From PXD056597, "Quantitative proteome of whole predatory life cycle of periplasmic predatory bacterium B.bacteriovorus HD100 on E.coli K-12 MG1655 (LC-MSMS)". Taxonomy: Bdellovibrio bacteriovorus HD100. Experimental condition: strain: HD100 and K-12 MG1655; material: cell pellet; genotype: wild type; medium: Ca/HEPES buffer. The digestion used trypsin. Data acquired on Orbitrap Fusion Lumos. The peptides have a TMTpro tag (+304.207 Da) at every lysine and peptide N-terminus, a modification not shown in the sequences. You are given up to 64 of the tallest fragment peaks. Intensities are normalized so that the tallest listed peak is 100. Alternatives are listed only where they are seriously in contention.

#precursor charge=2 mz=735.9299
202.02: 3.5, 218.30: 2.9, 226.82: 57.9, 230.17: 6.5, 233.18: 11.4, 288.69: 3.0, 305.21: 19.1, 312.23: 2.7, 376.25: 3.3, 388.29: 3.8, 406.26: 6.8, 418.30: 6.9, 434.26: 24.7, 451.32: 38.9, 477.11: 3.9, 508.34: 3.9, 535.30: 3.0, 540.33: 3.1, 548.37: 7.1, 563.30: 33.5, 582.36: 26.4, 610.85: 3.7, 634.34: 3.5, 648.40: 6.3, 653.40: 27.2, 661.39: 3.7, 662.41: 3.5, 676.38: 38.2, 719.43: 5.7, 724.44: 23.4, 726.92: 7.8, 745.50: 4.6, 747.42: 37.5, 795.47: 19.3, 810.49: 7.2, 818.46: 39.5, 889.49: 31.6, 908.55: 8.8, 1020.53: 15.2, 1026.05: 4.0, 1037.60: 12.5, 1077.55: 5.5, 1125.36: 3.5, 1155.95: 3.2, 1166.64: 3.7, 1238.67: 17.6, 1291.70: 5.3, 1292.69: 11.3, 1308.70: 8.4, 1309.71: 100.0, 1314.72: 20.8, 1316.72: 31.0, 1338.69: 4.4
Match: EELAAAMK (confidence 90%); EEIAAAMK (confidence 5%)
Leucine and isoleucine cannot be told apart here.
PTMs: only the fixed ones | Calculated monoisotopic mass: 1469.8409 Da | Share of listed intensity explained: 53% | Bond coverage: 7 of 7
Identified fragments (top candidate):
305.21 whole tag
406.26 a1
434.26 b1
451.32 y1
535.30 a2
563.30 b2
582.36 y2
653.40 y3
676.38 b3
719.43 a4
724.44 y4
726.92 precursor-H2O++
747.42 b4
795.47 y5
818.46 b5
889.49 b6
908.55 y6
1020.53 b7
1037.60 y7